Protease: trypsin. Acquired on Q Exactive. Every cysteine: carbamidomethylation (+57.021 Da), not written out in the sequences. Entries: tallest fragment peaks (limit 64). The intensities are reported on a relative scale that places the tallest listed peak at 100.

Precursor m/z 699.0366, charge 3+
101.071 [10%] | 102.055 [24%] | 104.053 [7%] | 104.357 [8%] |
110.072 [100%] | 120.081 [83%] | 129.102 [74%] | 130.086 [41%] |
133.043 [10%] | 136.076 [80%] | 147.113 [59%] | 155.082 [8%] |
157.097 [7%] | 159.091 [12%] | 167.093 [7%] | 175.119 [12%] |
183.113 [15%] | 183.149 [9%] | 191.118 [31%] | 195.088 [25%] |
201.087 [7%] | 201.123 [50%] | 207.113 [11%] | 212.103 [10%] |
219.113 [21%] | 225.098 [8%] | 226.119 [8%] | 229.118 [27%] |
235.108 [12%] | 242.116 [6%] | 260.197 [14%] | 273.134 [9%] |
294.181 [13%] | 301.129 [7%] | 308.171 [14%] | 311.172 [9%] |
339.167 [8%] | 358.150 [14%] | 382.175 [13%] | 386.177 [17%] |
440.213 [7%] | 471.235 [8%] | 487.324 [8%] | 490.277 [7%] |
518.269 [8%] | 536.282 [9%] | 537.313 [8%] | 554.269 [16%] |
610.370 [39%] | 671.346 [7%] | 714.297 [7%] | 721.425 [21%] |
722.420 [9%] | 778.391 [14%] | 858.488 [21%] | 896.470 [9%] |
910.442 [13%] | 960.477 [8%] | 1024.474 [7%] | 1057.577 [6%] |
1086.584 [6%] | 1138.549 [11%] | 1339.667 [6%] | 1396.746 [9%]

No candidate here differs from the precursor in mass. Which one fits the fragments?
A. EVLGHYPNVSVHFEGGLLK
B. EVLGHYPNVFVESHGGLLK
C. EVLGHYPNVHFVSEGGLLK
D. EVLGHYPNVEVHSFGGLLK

It's D: EVLGHYPNVEVHSFGGLLK.

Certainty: 0.99
Assignments: H immonium = 110.072; F immonium = 120.081; Y immonium = 136.076; y1-H2O = 129.102; y1 = 147.113; a2 = 201.123; y1-NH3 = 130.086; b2 = 229.118; int. GH = 195.088; a1 = 102.055; y7 = 721.425; y8 = 858.488; y2 = 260.197; int. LGH = 308.171; int. GHY = 358.150; b7-H2O = 778.391; b8 = 910.442; int. SF = 235.108; b10 = 1138.549; int. SF-CO = 207.113; int. PN = 212.103; int. HY-CO = 273.134; y13 = 1396.746; int. PNV = 311.172; b5 = 536.282; int. HS = 225.098; b5-H2O = 518.269; y5 = 487.324; int. LGHY = 471.235; int. PNVE = 440.213; int. GH-CO = 167.093; int. HY = 301.129; y10 = 1086.584